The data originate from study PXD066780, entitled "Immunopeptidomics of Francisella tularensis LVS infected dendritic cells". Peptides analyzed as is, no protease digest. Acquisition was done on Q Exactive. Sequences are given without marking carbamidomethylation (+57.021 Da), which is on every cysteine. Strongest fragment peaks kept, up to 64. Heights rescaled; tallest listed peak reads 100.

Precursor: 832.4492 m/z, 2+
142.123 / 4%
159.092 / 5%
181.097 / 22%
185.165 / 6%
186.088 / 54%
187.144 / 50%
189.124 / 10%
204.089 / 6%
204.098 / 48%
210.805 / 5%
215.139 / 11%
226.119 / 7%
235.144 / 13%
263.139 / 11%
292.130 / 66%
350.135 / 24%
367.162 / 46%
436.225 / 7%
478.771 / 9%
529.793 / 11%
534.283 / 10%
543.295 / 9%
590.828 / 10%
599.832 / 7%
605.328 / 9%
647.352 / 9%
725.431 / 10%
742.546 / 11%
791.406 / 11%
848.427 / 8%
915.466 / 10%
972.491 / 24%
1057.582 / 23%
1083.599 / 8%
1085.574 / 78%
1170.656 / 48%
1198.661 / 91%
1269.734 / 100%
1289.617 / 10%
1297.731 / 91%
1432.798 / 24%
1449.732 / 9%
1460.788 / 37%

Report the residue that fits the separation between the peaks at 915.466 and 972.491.
The match is glycine (G): gap 57.025, residue mass 57.021.

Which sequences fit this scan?
TIEFRGPNGLLVYQG [highly likely, 90%]

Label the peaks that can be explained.
1269.734 (a12), 1198.661 (b11), 1297.731 (b12), 1085.574 (b10), 292.130 (YQ internal), 186.088 (y2-H2O), 187.144 (a2), 1170.656 (a11), 204.098 (y2), 367.162 (y3), 1460.788 (b13), 350.135 (y3-NH3), 972.491 (b9), 1432.798 (a13), 1057.582 (a10), 235.144 (VY-CO internal), 215.139 (b2), 263.139 (VY internal), 590.828 (b11-H2O++), 915.466 (b8), 534.283 (b10-H2O++), 647.352 (b5), 543.295 (b10++), 1449.732 (y13), 599.832 (b11++)

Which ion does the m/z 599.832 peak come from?
The signal at m/z 599.832 is annotated b11++: the first 11 residues (TIEFRGPNGLL), charge 2+.

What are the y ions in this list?
y2, y3 and y13.